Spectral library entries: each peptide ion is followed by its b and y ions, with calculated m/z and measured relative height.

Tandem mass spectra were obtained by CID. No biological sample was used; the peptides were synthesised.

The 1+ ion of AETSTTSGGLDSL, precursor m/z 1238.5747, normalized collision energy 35
490.2144 10 b5
561.2878 50 y6
591.2620 40 b6
648.3199 270 y7
678.2941 80 b7
735.3156 60 b8
749.3676 190 y8
792.3370 80 b9
850.4153 170 y9
905.4211 330 b10
937.4473 170 y10
1020.4480 999 b11
1038.4950 490 y11
1107.4800 619 b12
1167.5376 30 y12

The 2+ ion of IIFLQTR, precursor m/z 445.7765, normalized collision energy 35
227.1754 280 b2
276.1666 30 y2
332.6925 60 y5^2
374.2438 60 b3
389.2345 30 y6^2
404.2252 80 y3
487.3279 30 b4
517.3093 90 y4
615.3865 20 b5
664.3777 999 y5
777.4617 20 y6

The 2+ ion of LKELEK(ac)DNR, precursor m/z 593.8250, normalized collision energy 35
175.1190 20 y1
242.1863 160 b2
242.6601 20 b4^2
289.1619 549 y2
371.2289 180 b3
404.1888 100 y3
473.2354 10 y7^2
484.3130 70 b4
506.7691 10 b8^2
537.2829 290 y8^2
574.2944 300 y4
613.3555 110 b5
703.3369 310 y5
783.4611 90 b6
816.4210 450 y6
898.4880 759 b7
945.4636 999 y7
1012.5309 20 b8

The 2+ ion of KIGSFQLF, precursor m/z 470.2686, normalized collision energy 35
166.0863 410 y1
242.1863 70 b2
279.1703 270 y2
299.2078 20 b3
331.1870 50 b6^2
386.2398 70 b4
387.7291 160 b7^2
407.2289 40 y3
533.3082 120 b5
554.2973 60 y4
641.3293 20 y5
661.3668 440 b6
698.3508 90 y6
774.4509 999 b7

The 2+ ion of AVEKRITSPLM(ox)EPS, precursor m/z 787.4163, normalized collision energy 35
332.1452 14 y3
479.1806 55 y4
548.3297 28 b10^2
584.3515 125 b5
592.2647 69 y5
621.8474 125 b11^2
637.8423 139 y11^2
686.3687 999 b12^2
689.3174 486 y6
697.4355 125 b6
702.3636 125 y12^2
734.8951 153 b13^2
751.8978 14 y13^2
776.3495 153 y7
798.4832 222 b7
877.3972 28 y8
885.5153 319 b8
982.5680 14 b9
990.4812 28 y9
1095.6521 236 b10
1146.5823 69 y10
1242.6875 180 b11
1274.6772 14 y11
1371.7301 250 b12

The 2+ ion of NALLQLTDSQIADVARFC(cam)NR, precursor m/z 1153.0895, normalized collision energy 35
412.2554 20 b4
540.3140 30 b5
596.2609 50 y4
653.3981 60 b6
675.3408 30 y11^2
718.8568 999 y12^2
752.3621 10 y5
754.4457 30 b7
776.3702 30 y13^2
823.3992 10 y6
826.8941 10 y14^2
869.4727 80 b8
883.4362 30 y15^2
922.4676 490 y7
947.4655 30 y16^2
956.5048 30 b9
1004.0074 20 y17^2
1037.4945 40 y8
1060.5494 50 y18^2
1066.0337 10 b19^2
1084.5634 40 b10
1096.0680 40 y19^2
1108.5316 60 y9
1197.6473 60 b11
1221.6157 20 y10
1268.6844 20 b12
1349.6743 10 y11
1383.7114 110 b13
1436.7063 240 y12
1709.9181 20 b16
1856.9865 10 b17

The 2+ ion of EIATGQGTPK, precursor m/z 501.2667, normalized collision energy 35
243.1339 184 b2
244.1656 999 y2
314.1711 61 b3
345.2133 326 y3
380.2034 428 y8^2
402.2347 347 y4
415.2187 102 b4
436.7455 102 y9^2
472.2402 20 b5
530.2933 102 y5
587.3148 775 y6
600.2988 41 b6
657.3203 61 b7
688.3624 449 y7
758.3679 184 b8
759.3995 632 y8

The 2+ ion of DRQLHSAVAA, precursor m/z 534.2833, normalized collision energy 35
325.6721 20 b5^2
369.1881 50 b6^2
404.7067 390 b7^2
418.2296 20 y5
454.2408 999 b8^2
476.7698 90 y9^2
489.7594 869 b9^2
513.2780 50 b4
555.2885 20 y6
650.3369 110 b5
737.3689 30 b6
808.4060 60 b7
907.4744 30 b8